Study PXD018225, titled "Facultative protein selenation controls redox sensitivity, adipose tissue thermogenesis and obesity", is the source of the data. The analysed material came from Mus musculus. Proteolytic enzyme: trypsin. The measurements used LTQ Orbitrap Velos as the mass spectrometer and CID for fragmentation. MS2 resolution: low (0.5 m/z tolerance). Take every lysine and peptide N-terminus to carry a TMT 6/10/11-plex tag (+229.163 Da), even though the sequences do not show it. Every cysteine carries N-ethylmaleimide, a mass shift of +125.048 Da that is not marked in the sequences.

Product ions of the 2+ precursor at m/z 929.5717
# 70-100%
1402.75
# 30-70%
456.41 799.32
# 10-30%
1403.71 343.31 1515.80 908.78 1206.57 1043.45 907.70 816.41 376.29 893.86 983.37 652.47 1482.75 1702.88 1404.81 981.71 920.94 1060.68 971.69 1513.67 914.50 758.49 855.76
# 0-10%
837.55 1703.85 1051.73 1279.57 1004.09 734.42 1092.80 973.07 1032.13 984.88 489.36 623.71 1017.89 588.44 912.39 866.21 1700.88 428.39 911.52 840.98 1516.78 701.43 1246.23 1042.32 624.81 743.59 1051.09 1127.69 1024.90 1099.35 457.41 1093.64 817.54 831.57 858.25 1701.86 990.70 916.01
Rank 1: LLPVYLNCVLK (confident)
Calculated mass: 1857.1204 Da
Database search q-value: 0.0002
Protein: SEC24 homolog C, COPII coat complex component (Sec24c, G3X972)
Species: Mus musculus
Neutral mass: 1857.129 Da
Ion assignments: {"b1": 343.31, "y1": 376.29, "a2": 428.39, "b2": 456.41, "b2 iso1": 457.41, "y2": 489.36, "y3": 588.44, "b4": 652.47, "y10 2+": 758.49, "y4-NH3": 799.32, "y4": 816.41, "y4 iso1": 817.54, "y6": 1043.45, "y7": 1206.57, "y9": 1402.75, "y9 iso1": 1403.71, "b10": 1482.75, "y10": 1515.80, "y10 iso1": 1516.78}